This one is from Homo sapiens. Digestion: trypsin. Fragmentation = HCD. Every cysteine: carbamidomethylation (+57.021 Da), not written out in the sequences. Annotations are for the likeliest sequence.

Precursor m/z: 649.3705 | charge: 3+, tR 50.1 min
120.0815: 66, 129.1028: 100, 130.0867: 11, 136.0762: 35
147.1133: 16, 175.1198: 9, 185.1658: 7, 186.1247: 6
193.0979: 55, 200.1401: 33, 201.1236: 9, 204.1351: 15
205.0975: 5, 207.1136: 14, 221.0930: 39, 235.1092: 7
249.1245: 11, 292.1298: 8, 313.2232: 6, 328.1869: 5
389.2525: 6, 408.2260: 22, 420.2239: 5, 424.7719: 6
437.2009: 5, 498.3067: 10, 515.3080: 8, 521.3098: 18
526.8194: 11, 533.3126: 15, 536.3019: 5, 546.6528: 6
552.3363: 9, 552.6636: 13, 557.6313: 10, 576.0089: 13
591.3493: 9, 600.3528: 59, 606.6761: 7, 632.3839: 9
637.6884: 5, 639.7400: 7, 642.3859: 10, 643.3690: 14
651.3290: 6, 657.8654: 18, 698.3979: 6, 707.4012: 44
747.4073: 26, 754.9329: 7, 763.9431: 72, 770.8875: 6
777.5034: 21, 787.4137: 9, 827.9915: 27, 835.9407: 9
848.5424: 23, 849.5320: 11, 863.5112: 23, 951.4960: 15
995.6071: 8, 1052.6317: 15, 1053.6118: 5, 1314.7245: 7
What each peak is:
| m/z | ion |
|---|---|
| 147.1133 | y1 |
| 204.1351 | y2 |
| 408.2260 | y4 |
| 521.3098 | y5 |
| 777.5034 | y7 |
| 389.2525 | y7^2 |
| 848.5424 | y8 |
| 424.7719 | y8^2 |
| 995.6071 | y9 |
| 498.3067 | y9^2 |
| 1052.6317 | y10 |
| 526.8194 | y10^2 |
| 600.3528 | y11^2 |
| 1314.7245 | y12 |
| 657.8654 | y12^2 |
| 707.4012 | y13^2 |
| 763.9431 | y14^2 |
| 827.9915 | y15^2 |
| 863.5112 | y16^2 |
| 576.0089 | y16^3 |
| 221.0930 | b2 |
| 292.1298 | b3 |
| 420.2239 | b4 |
| 533.3126 | b5 |
| 632.3839 | b6 |
| 747.4073 | b7 |
| 951.4960 | b9 |
| 129.1028 | y1-H2O |
| 130.0867 | y1-NH3 |
| 186.1247 | y2-H2O |
| 698.3979 | y13-H2O^2 |
| 754.9329 | y14-H2O^2 |
| 193.0979 | a2 |
| 643.3690 | precursor-H2O^3 |
| 200.1401 | int(AK) |
| 205.0975 | int(FG) |
| 207.1136 | int(YA-CO) |
| 235.1092 | int(YA) |
| 313.2232 | int(AKL) |
| 328.1869 | int(LVD) |
| 120.0815 | immonium F |
| 136.0762 | immonium Y |
Hits:
1. GYAKLVDFGFAKKIGFGK [firm, 99%]
Mods: none
Elemental formula: C95H144N22O22
Theoretical neutral mass: 1945.0826 Da
Bonds covered: 14 of 17
Source protein: cGMP-dependent protein kinase 1 (PRKG1, Q13976)
Protein's organism: Homo sapiens
Measured neutral mass: 1945.090 Da
Order not fixed by the main ion series: G1-Y2, G15-F16